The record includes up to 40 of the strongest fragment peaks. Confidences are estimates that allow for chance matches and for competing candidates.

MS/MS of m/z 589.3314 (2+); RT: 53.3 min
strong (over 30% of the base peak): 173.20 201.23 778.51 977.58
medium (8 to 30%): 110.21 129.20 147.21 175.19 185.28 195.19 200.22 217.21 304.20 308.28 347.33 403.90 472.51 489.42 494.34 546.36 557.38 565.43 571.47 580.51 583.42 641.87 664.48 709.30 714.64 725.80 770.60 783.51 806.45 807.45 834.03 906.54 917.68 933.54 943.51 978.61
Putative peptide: TVAQNVAFSLK [almost certain]
Modified residues: none; Matched intensity: 54%; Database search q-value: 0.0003; Neutral mass: 1176.648 Da; Stretches of unproven order: T1-V2, S9-L10
Assignments: 147.21 y1 +K, 347.33 y3 +SL, 494.34 y4 +F, 565.43 y5 +A, 664.48 y6 +V, 778.51 y7 +N, 906.54 y8 +Q, 977.58 y9 +A, 489.42 y9++, 201.23 b2 +TV, 129.20 y1-H2O, 173.20 a2, 580.51 precursor-H2O++, 978.61 y9 iso1

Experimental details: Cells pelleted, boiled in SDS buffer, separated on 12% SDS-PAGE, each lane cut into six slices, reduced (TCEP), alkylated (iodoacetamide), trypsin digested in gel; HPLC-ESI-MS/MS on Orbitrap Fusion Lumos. Recorded for this sample: organism: Salmonella enterica serovar Typhimurium; material: cells; medium: M9CA medium with glucose. Proteolytic enzyme: trypsin. These spectra were measured on Orbitrap Fusion Lumos. Fragment masses are of low resolution, good to about 0.5 m/z.